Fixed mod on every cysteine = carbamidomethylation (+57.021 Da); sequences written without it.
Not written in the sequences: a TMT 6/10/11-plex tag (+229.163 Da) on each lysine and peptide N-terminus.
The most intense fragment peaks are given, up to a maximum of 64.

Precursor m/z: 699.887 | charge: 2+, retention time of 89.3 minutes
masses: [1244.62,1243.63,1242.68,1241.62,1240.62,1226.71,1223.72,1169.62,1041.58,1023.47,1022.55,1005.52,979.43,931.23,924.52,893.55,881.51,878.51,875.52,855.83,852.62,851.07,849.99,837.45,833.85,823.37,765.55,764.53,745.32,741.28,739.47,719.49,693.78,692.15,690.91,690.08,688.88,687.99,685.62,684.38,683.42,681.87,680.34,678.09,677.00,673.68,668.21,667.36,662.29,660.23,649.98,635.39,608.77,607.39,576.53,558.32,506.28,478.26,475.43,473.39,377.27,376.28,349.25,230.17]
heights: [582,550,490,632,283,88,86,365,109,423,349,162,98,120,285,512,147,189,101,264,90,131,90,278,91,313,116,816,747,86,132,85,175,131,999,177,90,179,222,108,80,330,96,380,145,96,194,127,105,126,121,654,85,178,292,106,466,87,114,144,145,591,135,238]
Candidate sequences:
1) FEEGMTVK	99%
Modifications: only the fixed ones; Formula: C57[13C]8H105N11[15N]2O18S; Calculated mass: 1397.7630 Da; Intensity explained: 42%; Neutral mass: 1397.759 Da; Residues whose order the peaks leave open: G4-M5
Matched peaks:
a1 349.25
y1 376.28
b1 377.27
y2 475.43
a2 478.26
b2 506.28
y3 576.53
a3 607.39
b3 635.39
parent-18^2+ 690.91
y5 764.53
y5 iso1 765.55
b5 823.37
y6-18 875.52
y6 893.55
b6 924.52
b7-18 or y7-17 1005.52
y7 1022.55
b7 1023.47

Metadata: The sample derives from Homo sapiens. Proteins were cut into peptides with trypsin. Spectra from Orbitrap Fusion Lumos, fragmentation method CID. Fragments were measured at unit resolution, so match them within 0.5 m/z.